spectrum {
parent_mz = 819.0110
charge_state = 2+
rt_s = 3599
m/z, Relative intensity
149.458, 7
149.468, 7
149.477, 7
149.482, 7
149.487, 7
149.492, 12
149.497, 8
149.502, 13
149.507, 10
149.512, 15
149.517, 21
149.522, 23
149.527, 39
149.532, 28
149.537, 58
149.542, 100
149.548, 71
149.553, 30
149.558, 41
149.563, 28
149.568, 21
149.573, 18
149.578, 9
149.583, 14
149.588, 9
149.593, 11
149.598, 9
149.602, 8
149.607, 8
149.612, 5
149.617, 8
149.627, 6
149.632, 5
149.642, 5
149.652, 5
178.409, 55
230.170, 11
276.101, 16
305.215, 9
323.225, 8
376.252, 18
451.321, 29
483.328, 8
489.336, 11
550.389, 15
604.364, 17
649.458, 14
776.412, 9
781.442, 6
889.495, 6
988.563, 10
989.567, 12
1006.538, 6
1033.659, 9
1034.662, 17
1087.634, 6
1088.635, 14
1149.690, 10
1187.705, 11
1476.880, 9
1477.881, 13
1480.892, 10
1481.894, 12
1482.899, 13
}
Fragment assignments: 305.215: intact tag, 376.252: b1, 451.321: y1, 489.336: b2, 550.389: y2, 604.364: b3, 649.458: y3, 776.412: b5, 889.495: b6, 988.563: b7, 989.567: b7+i, 1033.659: y7, 1087.634: b8
First choice: [TMTpro]-ALN[Deamidated]GDLVVVK[TMTpro]
Confidence: fairly confident, 90%
Modified residues: a TMTpro tag on the N-terminus, deamidation on N3 and a TMTpro tag on K10; Error: +1.1 ppm; Cleavages seen: 8 of 9

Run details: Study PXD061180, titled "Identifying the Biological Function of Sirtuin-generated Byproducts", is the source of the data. The sample under study is from Homo sapiens. Experimental condition: strain: HCT116; material: cell lysate; extract: soluble fraction after 48-58 °C heat gradient; multiplexed treatments: water control, O-acetyl-ADP-ribose, ADP-ribose, nicotinamide, NAD, AMP (1 mM each). Digested with trypsin. Instrument: Orbitrap Fusion Lumos, HCD.